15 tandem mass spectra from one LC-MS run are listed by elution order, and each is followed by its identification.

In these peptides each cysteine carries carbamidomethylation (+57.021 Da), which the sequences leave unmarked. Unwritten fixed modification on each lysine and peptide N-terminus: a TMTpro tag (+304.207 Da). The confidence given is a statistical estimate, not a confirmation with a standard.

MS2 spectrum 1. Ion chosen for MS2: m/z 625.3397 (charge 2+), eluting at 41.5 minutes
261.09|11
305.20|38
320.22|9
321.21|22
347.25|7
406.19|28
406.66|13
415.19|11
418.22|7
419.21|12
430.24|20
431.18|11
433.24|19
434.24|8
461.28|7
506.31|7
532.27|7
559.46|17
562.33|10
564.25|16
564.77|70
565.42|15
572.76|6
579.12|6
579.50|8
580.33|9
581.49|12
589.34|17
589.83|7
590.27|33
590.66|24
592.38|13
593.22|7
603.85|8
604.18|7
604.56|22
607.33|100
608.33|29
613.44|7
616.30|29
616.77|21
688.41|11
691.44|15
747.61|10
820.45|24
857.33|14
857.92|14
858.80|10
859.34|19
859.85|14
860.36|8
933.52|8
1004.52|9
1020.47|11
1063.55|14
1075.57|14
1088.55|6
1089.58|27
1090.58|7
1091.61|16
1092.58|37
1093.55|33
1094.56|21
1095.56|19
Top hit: QEEELAAR
Match probability: 0.90
Annotated peaks: 430.24: y_4; 433.24: b_1; 559.46: y_5; 562.33: b_2; 616.30: precursor-H2O(2+); 688.41: y_6; 691.44: b_3; 820.45: b_4; 933.52: b_5; 1004.52: b_6; 1075.57: b_7

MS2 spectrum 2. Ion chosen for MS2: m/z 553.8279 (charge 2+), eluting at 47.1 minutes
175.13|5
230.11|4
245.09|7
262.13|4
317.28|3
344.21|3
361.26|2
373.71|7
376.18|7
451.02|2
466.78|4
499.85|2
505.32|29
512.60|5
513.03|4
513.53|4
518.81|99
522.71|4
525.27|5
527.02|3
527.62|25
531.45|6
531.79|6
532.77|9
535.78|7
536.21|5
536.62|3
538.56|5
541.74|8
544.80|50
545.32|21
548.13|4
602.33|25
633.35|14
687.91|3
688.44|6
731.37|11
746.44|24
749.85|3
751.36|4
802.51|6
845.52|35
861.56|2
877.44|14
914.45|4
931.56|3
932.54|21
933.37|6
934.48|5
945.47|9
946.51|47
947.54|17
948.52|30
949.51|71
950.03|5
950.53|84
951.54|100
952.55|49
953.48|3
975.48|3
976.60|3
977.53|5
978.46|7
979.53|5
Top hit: AEQLVSR
Match probability: 0.99
Annotated peaks: 175.13: y_1; 245.09: y_2-NH3; 262.13: y_2; 344.21: y_3-NH3; 361.26: y_3; 376.18: b_1; 505.32: b_2; 544.80: precursor-H2O(2+); 602.33: y_5; 633.35: b_3; 731.37: y_6; 746.44: b_4; 845.52: b_5; 914.45: b_6-H2O; 932.54: b_6; 933.37: b_6 iso1

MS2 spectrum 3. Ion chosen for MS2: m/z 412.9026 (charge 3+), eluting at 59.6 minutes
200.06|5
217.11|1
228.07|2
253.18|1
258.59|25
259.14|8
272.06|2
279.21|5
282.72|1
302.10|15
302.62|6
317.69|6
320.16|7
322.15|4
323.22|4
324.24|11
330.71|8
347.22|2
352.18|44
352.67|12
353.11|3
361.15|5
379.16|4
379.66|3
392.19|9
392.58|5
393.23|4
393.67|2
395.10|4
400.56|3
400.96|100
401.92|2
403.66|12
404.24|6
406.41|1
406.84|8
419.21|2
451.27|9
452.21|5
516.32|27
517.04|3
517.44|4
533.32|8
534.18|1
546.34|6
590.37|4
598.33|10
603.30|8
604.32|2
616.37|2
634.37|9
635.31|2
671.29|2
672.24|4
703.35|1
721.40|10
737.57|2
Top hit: EVTSPFPR
Match probability: 0.99
Annotated peaks: 258.59: y_4(2+); 302.10: y_5(2+); 352.67: y_6(2+); 400.96: b_5-H2O(2+); 419.21: y_3; 516.32: y_4; 533.32: b_2; 534.18: b_2 iso1; 603.30: y_5; 604.32: y_5 iso1; 616.37: b_3-H2O; 634.37: b_3; 635.31: b_3 iso1; 721.40: b_4

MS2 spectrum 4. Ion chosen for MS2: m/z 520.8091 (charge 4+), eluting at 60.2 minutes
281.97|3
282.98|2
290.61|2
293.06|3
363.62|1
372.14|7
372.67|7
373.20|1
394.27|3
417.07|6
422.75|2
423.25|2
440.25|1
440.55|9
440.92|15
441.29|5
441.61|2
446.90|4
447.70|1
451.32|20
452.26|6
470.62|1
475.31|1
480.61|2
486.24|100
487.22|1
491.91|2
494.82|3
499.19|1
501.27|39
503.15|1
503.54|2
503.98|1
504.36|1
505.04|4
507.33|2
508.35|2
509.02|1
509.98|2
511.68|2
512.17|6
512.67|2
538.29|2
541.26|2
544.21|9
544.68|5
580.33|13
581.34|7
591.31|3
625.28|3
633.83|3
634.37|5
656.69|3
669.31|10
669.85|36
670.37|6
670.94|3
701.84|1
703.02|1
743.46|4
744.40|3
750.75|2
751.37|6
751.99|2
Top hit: AKEELSAYEK
Match probability: 0.90
Annotated peaks: 451.32: y_1; 452.26: y_1 iso1; 580.33: y_2; 633.83: b_6(2+); 669.85: b_7(2+); 743.46: y_3

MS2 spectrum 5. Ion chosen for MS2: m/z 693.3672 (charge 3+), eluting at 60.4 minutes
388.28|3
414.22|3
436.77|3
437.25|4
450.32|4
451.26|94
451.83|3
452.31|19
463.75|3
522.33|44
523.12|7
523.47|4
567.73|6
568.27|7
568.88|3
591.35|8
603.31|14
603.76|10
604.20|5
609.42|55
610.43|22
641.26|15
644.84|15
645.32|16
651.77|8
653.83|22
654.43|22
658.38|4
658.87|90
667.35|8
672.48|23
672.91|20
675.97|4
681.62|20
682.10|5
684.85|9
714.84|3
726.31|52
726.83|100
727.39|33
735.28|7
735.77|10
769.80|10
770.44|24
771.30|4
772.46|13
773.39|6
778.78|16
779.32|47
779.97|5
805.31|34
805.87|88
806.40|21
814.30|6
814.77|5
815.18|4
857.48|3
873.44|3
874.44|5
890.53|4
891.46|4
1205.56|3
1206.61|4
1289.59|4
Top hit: NGDLSVDEATYSAK
Match probability: 0.99
Annotated peaks: 437.25: y_5(2+); 451.26: y_1; 522.33: y_2; 567.73: b_8(2+); 591.35: b_3 or y_3-H2O; 603.31: b_9(2+); 609.42: y_3; 610.43: y_3 iso1; 653.83: b_10(2+); 726.31: b_11-H2O(2+); 769.80: b_12-H2O(2+); 772.46: y_4; 779.32: b_12(2+); 805.31: b_13-H2O(2+); 890.53: b_6; 1205.56: b_9

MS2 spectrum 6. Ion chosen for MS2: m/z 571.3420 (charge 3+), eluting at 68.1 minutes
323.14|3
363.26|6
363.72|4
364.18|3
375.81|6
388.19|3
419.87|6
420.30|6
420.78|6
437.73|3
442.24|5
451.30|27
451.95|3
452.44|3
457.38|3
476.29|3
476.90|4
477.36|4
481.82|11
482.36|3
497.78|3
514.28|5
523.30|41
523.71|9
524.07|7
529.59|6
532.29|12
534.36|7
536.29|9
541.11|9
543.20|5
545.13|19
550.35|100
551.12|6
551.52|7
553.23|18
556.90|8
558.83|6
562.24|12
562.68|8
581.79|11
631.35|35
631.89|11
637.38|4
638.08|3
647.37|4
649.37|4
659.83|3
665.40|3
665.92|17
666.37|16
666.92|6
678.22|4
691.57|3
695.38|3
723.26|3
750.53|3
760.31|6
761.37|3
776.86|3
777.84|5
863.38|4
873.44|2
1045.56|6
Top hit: SLADDGVTVVK
Match probability: 0.99
Annotated peaks: 451.30: y_1; 477.36: a_2; 481.82: b_7(2+); 523.30: b_8-H2O(2+); 532.29: b_8(2+) or y_2-H2O; 550.35: y_2; 581.79: b_9(2+); 631.35: b_10(2+) or y_3-H2O; 649.37: y_3; 750.53: y_4; 863.38: b_6

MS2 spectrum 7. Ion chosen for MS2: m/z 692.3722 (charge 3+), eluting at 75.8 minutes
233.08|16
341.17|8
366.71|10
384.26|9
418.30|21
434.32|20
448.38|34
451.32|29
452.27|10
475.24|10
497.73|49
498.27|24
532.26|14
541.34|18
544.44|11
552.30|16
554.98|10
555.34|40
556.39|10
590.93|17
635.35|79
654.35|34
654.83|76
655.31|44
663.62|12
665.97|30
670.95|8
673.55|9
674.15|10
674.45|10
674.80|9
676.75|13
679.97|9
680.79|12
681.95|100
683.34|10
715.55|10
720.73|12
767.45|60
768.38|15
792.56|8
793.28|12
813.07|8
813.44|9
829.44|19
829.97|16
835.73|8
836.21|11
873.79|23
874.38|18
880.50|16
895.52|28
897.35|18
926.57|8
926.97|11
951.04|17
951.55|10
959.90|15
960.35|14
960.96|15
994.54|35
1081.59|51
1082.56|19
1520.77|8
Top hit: AVCPYVSNILVHGADR
Match probability: 0.99
Annotated peaks: 384.26: y_7(2+); 418.30: y_4; 448.38: b_5(2+); 475.24: b_2; 497.73: y_9(2+); 541.34: y_10(2+); 555.34: y_5; 556.39: y_5 iso1; 590.93: y_11(2+); 635.35: b_3; 654.35: y_6; 654.83: b_9(2+); 767.45: y_7; 768.38: y_7 iso1; 829.44: b_12(2+); 880.50: y_8; 895.52: b_5; 951.04: b_15(2+); 994.54: y_9 or b_6; 1081.59: y_10 or b_7; 1520.77: b_11

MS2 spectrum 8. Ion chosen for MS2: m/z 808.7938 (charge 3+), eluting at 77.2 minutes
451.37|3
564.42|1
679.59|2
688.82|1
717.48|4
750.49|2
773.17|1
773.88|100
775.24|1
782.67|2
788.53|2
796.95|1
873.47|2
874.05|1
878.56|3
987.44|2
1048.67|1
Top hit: VLTVAGSDSGGGAGIQADLK
Match probability: 0.90
Annotated peaks: 451.37: y_1; 564.42: y_2; 679.59: y_3; 717.48: b_4; 750.49: y_4; 773.88: b_15(2+); 788.53: b_5; 878.56: y_5; 1048.67: y_7

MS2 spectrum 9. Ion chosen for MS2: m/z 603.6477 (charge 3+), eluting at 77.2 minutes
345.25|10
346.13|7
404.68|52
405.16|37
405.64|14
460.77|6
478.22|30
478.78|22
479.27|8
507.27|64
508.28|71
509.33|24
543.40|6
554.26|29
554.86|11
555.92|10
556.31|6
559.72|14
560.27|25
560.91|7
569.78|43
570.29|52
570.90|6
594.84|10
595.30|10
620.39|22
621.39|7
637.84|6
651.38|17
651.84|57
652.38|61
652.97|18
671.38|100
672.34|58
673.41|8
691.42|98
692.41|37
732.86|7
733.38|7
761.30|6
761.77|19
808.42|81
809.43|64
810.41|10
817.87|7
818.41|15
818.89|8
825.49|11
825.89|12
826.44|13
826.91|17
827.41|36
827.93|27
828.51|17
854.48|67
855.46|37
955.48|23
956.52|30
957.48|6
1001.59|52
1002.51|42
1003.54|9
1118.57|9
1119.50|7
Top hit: SDLAYFHYYGLR
Match probability: 0.99
Annotated peaks: 345.25: y_3; 404.68: y_6(2+); 478.22: y_7(2+); 507.27: b_2; 508.28: y_4; 509.33: y_4 iso1; 560.27: y_8(2+); 570.29: b_7(2+); 595.30: y_9(2+); 620.39: b_3; 621.39: b_3 iso1; 651.38: b_8(2+); 671.38: y_5; 691.42: b_4; 692.41: b_4 iso1; 732.86: b_9(2+); 761.77: b_10(2+); 808.42: y_6; 818.41: b_11(2+); 826.44: a_5; 854.48: b_5; 855.46: b_5 iso1; 955.48: y_7; 1001.59: b_6; 1002.51: b_6 iso1; 1118.57: y_8; 1119.50: y_8 iso1

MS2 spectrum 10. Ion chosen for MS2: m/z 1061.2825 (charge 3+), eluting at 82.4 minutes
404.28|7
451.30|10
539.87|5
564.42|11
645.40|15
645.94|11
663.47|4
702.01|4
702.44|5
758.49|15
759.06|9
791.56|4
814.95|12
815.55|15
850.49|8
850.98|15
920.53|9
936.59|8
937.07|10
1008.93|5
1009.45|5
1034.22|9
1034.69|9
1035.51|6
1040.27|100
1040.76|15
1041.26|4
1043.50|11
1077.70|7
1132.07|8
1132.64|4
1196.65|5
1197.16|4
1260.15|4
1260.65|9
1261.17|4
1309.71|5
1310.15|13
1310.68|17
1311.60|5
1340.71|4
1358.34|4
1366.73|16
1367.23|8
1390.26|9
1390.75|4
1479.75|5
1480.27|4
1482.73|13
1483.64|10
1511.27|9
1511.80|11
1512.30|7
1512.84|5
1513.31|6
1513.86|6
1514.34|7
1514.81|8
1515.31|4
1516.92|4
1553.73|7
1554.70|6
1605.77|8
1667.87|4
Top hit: VVAAKPDLILAGDM(+15.99)QDEQVLK
Match probability: 0.99
Annotated peaks: 404.28: b_1; 451.30: y_1; 564.42: y_2; 663.47: y_3; 702.01: b_8(2+); 758.49: b_9(2+); 791.56: y_4; 814.95: b_10(2+); 850.98: b_11(2+); 920.53: y_5; 937.07: b_13(2+); 1077.70: b_5; 1196.65: b_17(2+); 1310.15: b_19(2+); 1310.68: y_8; 1311.60: y_8 iso1; 1340.71: y_19(2+); 1366.73: b_20(2+); 1390.26: y_20(2+); 1482.73: y_10; 1483.64: y_10 iso1; 1553.73: y_11; 1554.70: y_11 iso1

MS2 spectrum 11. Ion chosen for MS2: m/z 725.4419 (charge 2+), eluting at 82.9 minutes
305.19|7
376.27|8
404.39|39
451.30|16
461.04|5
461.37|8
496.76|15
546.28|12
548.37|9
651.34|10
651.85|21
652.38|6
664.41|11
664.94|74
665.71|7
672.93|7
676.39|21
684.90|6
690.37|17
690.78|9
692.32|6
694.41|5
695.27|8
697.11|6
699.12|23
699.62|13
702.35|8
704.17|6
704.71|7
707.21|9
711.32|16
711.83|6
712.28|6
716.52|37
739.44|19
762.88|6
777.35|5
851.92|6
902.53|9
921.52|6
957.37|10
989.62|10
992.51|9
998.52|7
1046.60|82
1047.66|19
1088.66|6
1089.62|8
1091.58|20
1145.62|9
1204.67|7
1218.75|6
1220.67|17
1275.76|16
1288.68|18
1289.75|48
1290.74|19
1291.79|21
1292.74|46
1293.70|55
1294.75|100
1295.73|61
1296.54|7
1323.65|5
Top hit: VGSYPLAVLAR
Match probability: 0.99
Annotated peaks: 376.27: a_1; 404.39: b_1; 461.37: b_2; 548.37: b_3; 711.32: b_4; 716.52: precursor-H2O(2+); 739.44: y_7; 902.53: y_8; 921.52: b_6; 989.62: y_9; 992.51: b_7; 1046.60: y_10; 1047.66: y_10 iso1; 1091.58: b_8; 1204.67: b_9; 1275.76: b_10

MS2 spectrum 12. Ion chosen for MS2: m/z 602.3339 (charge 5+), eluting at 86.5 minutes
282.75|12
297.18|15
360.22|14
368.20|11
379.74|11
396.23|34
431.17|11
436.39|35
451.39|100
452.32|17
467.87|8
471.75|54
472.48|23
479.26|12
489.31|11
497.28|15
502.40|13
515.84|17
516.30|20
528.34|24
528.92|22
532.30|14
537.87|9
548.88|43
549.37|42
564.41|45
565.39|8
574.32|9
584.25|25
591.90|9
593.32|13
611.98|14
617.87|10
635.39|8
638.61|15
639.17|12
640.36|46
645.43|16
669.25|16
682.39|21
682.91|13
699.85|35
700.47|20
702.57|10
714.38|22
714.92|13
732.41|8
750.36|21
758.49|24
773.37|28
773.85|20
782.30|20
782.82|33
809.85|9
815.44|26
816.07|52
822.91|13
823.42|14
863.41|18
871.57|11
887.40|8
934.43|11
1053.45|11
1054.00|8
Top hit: RPATDVPEVEFVECATPAAVLK
Match probability: 0.99
Annotated peaks: 451.39: y_1; 452.32: y_1 iso1; 564.41: y_2; 565.39: y_2 iso1; 635.39: b_9(2+); 645.43: y_3-H2O; 699.85: b_10(2+); 732.41: y_11(2+); 773.37: b_11(2+); 822.91: b_12(2+); 887.40: b_13(2+); 1053.45: b_16(2+)

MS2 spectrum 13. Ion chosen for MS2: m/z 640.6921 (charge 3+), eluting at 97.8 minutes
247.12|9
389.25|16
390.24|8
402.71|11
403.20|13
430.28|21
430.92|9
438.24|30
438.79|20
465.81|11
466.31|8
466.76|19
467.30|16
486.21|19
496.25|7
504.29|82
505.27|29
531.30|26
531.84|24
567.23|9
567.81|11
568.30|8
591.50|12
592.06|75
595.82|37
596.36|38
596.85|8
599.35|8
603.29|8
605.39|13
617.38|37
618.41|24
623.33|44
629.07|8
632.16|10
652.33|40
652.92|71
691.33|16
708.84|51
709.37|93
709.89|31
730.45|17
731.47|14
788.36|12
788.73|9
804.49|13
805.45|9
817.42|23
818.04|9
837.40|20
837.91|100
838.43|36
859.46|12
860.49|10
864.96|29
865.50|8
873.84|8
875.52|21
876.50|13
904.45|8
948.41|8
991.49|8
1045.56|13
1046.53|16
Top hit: VSAELAGEELLDTLR
Match probability: 0.90
Annotated peaks: 389.25: y_3; 430.28: y_7(2+); 466.76: b_7(2+); 504.29: y_4; 505.27: y_4 iso1; 531.30: b_8(2+); 595.82: b_9(2+); 599.35: y_5-H2O; 617.38: y_5; 652.33: b_10(2+); 691.33: b_4; 709.37: b_11(2+); 730.45: y_6; 804.49: b_5; 817.42: b_13(2+); 859.46: y_7; 873.84: b_14(2+); 875.52: b_6; 876.50: b_6 iso1; 1045.56: y_9

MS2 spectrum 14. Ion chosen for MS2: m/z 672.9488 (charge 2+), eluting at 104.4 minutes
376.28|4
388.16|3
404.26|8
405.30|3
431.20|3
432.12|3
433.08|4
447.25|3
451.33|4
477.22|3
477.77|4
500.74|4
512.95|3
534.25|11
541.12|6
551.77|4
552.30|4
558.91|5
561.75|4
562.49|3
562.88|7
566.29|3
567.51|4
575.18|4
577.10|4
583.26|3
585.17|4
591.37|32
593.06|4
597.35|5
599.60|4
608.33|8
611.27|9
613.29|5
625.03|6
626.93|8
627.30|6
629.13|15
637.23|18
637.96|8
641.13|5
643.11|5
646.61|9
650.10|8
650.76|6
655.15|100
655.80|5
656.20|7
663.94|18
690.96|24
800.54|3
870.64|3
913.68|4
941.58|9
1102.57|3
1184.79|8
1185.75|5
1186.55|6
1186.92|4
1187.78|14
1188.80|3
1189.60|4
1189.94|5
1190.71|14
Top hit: VALLVLISGR
Match probability: 0.90
Annotated peaks: 376.28: a_1; 404.26: b_1; 405.30: b_1 iso1; 447.25: a_2; 663.94: precursor-H2O(2+); 800.54: b_5; 870.64: y_8; 913.68: b_6; 941.58: y_9

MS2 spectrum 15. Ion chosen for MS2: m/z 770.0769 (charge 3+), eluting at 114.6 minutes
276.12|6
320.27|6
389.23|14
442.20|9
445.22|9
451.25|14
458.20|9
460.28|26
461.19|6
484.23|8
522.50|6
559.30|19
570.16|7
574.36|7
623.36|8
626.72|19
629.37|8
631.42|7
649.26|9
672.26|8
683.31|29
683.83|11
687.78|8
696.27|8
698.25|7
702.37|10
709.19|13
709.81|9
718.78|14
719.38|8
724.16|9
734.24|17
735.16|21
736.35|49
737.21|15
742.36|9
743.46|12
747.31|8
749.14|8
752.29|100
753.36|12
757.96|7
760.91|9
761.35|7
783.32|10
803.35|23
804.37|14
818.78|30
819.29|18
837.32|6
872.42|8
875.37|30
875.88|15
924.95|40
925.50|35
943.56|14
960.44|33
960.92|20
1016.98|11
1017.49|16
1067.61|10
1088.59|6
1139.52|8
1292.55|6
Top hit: AFPDCEDLIAEALVALTR
Match probability: 0.90
Annotated peaks: 276.12: y_2; 389.23: y_3; 442.20: y_4-H2O; 460.28: y_4; 461.19: y_4 iso1; 559.30: y_5; 683.31: b_9(2+); 709.81: b_10-H2O(2+); 718.78: b_10(2+); 743.46: y_7; 783.32: b_11(2+); 818.78: b_12(2+); 872.42: y_8; 875.37: b_13(2+); 924.95: b_14(2+); 943.56: y_9; 960.44: b_15(2+); 1017.49: b_16(2+); 1067.61: b_17(2+); 1139.52: b_7

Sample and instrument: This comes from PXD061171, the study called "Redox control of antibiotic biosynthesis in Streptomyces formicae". Taxon: Streptomyces formicae. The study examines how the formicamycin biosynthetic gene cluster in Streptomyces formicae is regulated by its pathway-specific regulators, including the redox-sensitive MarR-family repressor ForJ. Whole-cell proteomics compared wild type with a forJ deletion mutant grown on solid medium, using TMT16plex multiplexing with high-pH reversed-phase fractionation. Protein digestion was performed with trypsin. The mass spectrometer used was Orbitrap Eclipse, with CID as the fragmentation method. Fragment m/z values are accurate only to about 0.5.